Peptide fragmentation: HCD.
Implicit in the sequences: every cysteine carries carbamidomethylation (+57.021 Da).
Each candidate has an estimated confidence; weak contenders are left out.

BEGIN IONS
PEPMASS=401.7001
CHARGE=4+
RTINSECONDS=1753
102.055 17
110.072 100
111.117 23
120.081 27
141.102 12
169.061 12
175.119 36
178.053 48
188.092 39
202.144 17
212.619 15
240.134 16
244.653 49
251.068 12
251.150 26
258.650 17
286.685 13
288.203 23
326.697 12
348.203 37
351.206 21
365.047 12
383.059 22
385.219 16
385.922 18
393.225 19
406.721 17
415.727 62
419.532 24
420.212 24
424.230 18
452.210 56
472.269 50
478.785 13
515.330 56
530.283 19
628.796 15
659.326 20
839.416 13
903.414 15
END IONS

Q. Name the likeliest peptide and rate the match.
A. PLHPAANPM[Oxidation]EHFAR
Chance of being right: 99%
Other possibilities: none

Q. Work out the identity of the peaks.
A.
imm E 102.06
imm H 110.07
imm F 120.08
y1 175.12
int(PAA) 240.13
b5++ 258.65
b3 348.20
y3 393.23
y11+++ 419.53
y7-CH4SO++ 420.21
y7++ 452.21
y4 530.28
y11++ 628.80
y5 659.33
y7-CH4SO 839.42
y7 903.41